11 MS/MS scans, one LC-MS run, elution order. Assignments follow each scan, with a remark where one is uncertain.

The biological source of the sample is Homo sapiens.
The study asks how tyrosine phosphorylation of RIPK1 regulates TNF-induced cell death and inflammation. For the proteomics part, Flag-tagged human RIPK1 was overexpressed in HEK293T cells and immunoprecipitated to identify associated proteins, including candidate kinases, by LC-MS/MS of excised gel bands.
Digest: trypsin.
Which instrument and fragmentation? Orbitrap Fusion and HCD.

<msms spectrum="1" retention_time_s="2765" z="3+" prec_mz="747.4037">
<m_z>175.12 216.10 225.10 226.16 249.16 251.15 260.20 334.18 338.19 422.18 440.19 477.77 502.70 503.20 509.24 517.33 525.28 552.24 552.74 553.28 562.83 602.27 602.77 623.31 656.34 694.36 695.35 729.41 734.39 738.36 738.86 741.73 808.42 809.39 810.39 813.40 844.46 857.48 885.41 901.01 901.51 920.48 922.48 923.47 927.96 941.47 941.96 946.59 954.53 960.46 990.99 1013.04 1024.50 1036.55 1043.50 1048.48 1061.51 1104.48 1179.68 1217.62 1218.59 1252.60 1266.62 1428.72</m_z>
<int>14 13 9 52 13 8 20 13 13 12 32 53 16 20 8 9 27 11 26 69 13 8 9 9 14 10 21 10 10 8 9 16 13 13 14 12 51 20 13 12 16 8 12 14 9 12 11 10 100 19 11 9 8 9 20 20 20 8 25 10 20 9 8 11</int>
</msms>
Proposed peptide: SQSHLPYFTPKPPQDSAVIK (confidence 99%)
Error: +11.4 ppm | Precursor neutral mass: 2239.189 Da | Order taken from the database: S1-Q2, S3-H4, P6-Y7, P10-K11, P13-D15, S16-A17, I19-K20
Matched peaks:
  216.10 b2
  225.10 SH internal
  226.16 PK internal
  251.15 HL internal
  260.20 y2
  338.19 SHL internal
  422.18 b4-H2O
  440.19 b4
  477.77 y9++
  509.24 PYFT internal
  517.33 y5
  525.28 a5
  553.28 b5
  734.39 PYFTPK internal
  741.73 parent-NH3+++
  813.40 b7
  844.46 y15++
  857.48 y8
  901.01 y16++
  901.51 y16++ 13C
  941.47 b17++
  954.53 y9
  960.46 b8
  990.99 b18++
  1013.04 y18++
  1043.50 b9-H2O
  1061.51 b9
  1179.68 y11

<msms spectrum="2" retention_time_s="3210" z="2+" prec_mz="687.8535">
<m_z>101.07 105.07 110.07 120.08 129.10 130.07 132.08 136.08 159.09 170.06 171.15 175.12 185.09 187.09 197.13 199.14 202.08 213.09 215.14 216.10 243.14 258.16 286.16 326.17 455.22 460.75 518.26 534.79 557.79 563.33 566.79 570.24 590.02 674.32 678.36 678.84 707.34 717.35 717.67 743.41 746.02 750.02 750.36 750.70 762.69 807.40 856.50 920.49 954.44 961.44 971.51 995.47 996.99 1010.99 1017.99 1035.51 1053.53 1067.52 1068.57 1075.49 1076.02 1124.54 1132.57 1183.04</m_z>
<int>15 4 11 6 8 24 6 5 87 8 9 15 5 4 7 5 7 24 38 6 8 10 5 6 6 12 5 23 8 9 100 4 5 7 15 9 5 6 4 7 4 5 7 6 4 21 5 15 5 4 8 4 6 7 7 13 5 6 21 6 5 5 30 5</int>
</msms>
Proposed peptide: ELPDLEDLM(+15.99)KR (confidence 99%)
Error: +4.6 ppm | Precursor neutral mass: 1373.692 Da | Order taken from the database: E1-L2, L8-K10
Matched peaks:
  175.12 y1
  185.09 PD-CO internal
  213.09 PD internal
  215.14 a2
  243.14 b2
  326.17 LPD internal
  455.22 b4
  460.75 y7++
  518.26 y8++
  534.79 y9-CH4SO++
  557.79 y9-H2O++
  563.33 y4
  566.79 y9++
  570.24 PDLED internal
  678.36 y5
  678.84 parent-H2O++
  743.41 y6-CH4SO
  807.40 y6
  856.50 y7-CH4SO
  920.49 y7
  971.51 y8-CH4SO
  1035.51 y8
  1068.57 y9-CH4SO
  1132.57 y9

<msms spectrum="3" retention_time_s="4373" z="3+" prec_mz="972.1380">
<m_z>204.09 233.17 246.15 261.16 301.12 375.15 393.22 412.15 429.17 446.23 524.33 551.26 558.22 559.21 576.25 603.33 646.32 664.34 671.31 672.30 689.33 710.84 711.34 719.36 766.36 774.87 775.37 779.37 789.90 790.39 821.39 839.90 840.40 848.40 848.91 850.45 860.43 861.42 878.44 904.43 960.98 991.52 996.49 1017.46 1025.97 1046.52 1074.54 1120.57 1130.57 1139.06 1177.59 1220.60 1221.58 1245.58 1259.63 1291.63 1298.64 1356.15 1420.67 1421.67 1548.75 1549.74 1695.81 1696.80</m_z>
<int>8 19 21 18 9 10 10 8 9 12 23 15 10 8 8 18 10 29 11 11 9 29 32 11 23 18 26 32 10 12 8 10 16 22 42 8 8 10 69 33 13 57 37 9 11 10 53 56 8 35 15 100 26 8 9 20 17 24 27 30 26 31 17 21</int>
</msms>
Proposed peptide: unknown
Precursor neutral mass: 2913.392 Da

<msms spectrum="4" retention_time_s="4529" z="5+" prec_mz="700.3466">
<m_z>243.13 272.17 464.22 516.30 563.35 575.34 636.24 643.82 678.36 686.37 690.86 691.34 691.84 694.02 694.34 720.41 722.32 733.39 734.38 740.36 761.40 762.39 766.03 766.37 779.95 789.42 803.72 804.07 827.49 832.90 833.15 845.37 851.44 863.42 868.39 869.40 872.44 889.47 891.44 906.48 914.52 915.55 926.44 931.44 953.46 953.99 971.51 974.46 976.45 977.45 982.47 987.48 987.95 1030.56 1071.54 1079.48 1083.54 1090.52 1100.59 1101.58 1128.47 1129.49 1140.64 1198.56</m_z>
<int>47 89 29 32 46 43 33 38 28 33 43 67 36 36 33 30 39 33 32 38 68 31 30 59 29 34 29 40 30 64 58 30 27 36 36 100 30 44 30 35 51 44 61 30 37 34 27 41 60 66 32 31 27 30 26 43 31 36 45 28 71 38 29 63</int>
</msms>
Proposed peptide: unassigned
Precursor neutral mass: 3496.697 Da

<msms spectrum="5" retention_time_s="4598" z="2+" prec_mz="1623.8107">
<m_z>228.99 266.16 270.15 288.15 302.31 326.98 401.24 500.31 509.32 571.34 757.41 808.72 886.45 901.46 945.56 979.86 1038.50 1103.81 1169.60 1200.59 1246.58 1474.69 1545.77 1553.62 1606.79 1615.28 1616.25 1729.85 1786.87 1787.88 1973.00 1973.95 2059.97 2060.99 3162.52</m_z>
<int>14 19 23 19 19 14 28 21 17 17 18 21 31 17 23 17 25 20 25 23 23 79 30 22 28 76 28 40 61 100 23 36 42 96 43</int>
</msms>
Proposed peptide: SSIIVAADESTISWGPSPTFGELGYGDHKPK (confidence 90%)
Error: +5.8 ppm | Precursor neutral mass: 3245.607 Da | Order taken from the database: S1-I3, A7-D8, S10-I12, S13-W14, P16-S17, P18-F20, G21-L23, G24-D27, H28-K31
Matched peaks:
  270.15 b3-H2O
  288.15 b3
  401.24 b4
  500.31 b5
  509.32 y4
  571.34 b6
  757.41 b8
  886.45 b9
  901.46 y8
  1169.60 b12-H2O
  1200.59 y11
  1545.77 y14
  1615.28 parent-NH3++
  1729.85 y16
  1786.87 y17
  1787.88 y17 13C
  2059.97 y19
  2060.99 y19 13C

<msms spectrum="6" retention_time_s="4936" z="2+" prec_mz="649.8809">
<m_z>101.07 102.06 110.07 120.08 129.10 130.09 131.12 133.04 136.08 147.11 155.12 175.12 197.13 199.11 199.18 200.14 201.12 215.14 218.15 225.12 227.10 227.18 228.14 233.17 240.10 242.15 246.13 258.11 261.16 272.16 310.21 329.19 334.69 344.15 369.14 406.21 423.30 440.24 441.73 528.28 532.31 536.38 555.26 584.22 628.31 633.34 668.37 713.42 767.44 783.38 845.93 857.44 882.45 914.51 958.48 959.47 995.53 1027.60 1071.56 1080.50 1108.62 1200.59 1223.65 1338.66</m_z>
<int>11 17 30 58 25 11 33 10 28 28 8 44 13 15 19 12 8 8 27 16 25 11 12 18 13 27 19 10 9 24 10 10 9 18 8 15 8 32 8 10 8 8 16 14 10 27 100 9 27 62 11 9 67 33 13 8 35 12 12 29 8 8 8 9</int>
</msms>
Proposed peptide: TGLLFVPPAIDR (confidence 90%)
Error: +6.0 ppm | Precursor neutral mass: 1297.747 Da | Order taken from the database: T1-L3, P7-D11
Matched peaks:
  120.08 imm(F)
  175.12 y1
  272.16 b3
  334.69 y6++
  532.31 b5
  668.37 y6
  767.44 y7
  914.51 y8
  1027.60 y9
Apparently also in the isolation window: LQQELDDLLVDLDHQR (3+, m/z 650.67): b2 242.15, y3 440.24, y6 783.38, y7 882.45, y8 995.53, y9 1108.62, y10 1223.65, y11 1338.66

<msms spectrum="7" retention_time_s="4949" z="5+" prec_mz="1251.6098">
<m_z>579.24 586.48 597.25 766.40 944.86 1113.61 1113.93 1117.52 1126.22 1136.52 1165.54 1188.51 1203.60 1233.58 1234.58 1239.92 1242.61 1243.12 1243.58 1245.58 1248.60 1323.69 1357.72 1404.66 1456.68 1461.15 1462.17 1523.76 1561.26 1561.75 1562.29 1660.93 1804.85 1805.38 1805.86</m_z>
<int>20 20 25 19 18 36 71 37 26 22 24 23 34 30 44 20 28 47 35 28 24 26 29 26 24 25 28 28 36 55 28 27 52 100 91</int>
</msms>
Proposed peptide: none found
Precursor neutral mass: 6253.013 Da

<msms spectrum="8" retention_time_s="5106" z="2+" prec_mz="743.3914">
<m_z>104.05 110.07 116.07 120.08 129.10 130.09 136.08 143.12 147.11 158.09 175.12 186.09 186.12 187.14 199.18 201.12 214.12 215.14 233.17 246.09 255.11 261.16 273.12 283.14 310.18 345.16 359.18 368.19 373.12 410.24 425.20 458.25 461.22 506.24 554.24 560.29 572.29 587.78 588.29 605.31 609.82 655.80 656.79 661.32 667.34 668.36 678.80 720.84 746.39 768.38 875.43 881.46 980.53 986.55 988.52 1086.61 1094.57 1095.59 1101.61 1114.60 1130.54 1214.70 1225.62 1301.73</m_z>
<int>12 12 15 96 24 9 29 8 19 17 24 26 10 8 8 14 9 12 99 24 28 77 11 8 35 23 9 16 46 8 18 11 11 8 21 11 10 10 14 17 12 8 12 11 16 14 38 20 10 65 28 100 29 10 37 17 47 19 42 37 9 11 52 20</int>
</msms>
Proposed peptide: FLMNVITIEDYK (confidence 99%)
Error: +6.6 ppm | Precursor neutral mass: 1484.768 Da | Order taken from the database: F1-L2
Matched peaks:
  104.05 imm(M)
  120.08 imm(F)
  129.10 y1-H2O
  130.09 y1-NH3
  136.08 imm(Y)
  147.11 y1
  186.12 NV-CO internal
  187.14 IT-CO internal
  214.12 NV internal
  215.14 IT internal
  233.17 a2
  246.09 MN internal
  261.16 b2
  310.18 y2
  345.16 MNV internal
  359.18 LMN internal
  425.20 y3
  458.25 LMNV internal
  506.24 b4
  554.24 y4
  588.29 b5-NH3
  605.31 b5
  667.34 y5
  768.38 y6
  881.46 y7
  980.53 y8
  1094.57 y9
  1225.62 y10

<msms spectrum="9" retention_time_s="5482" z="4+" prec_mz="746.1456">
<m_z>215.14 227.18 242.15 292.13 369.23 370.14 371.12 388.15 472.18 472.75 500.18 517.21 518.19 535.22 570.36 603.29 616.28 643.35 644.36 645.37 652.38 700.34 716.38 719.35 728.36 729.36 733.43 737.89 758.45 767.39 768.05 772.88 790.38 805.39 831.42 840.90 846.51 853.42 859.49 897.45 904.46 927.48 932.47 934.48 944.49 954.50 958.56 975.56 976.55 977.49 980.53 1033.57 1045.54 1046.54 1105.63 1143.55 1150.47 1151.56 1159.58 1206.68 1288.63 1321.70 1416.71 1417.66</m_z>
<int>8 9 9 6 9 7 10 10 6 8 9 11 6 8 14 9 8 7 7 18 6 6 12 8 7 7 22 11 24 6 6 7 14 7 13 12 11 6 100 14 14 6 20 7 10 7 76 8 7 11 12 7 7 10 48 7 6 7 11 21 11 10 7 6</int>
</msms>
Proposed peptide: QIVTQYQTIILTYQENLTDLHQYR (confidence 99%)
Error: +8.0 ppm | Precursor neutral mass: 2980.553 Da | Order taken from the database: Q1-I2, V3-I10, H21-R24
Matched peaks:
  242.15 b2
  603.29 y4
  700.34 y11-NH3++
  716.38 y5
  790.38 y12++
  831.42 y6
  840.90 y13++
  897.45 y14++
  932.47 y7
  944.49 b8-H2O
  1045.54 y8
  1159.58 y9
  1288.63 y10
  1416.71 y11

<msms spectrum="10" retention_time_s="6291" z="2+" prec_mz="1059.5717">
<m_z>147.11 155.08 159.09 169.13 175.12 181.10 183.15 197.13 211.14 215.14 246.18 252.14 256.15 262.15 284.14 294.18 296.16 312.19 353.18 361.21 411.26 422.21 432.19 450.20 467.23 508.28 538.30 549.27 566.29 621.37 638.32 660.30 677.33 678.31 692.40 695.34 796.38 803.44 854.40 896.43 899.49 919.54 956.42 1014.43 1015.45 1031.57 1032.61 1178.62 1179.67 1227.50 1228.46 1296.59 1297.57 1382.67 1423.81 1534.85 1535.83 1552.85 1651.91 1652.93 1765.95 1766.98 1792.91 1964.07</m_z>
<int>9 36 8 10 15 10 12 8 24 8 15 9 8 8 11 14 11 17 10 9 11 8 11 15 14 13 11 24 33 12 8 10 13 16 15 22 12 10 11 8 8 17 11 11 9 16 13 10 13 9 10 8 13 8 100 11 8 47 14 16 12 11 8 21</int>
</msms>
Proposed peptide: GPPTNVEPFFINLALFDVK (confidence 99%)
Error: +4.3 ppm | Precursor neutral mass: 2117.129 Da | Order taken from the database: G1-P2, P8-F9, N12-L13
Matched peaks:
  147.11 y1
  155.08 b2
  246.18 y2
  252.14 b3
  296.16 PPT internal
  353.18 b4
  361.21 y3
  450.20 b5-NH3
  467.23 b5
  508.28 y4
  538.30 a6
  549.27 b6-NH3
  566.29 b6
  621.37 y5
  638.32 PPTNVE internal
  677.33 b7-H2O
  678.31 b7-NH3
  692.40 y6
  695.34 b7
  919.54 y8
  1032.61 y9
  1179.67 y10
  1423.81 y12
  1534.85 y13-H2O
  1535.83 y13-NH3
  1552.85 y13
  1651.91 y14
  1765.95 y15
  1964.07 y17

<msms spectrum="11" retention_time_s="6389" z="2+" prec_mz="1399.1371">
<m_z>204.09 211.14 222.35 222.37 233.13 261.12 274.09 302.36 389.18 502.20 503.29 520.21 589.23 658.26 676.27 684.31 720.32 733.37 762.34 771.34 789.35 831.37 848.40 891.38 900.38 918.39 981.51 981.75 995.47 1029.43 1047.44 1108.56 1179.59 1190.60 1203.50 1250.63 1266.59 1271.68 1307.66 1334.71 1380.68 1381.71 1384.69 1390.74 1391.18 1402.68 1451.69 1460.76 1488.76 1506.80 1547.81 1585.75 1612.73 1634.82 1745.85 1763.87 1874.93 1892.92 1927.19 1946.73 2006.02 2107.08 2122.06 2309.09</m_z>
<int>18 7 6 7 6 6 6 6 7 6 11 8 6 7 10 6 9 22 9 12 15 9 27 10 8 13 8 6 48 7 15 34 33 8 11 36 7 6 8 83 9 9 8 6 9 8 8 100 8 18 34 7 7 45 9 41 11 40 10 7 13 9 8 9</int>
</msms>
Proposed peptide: unassigned
Precursor neutral mass: 2796.260 Da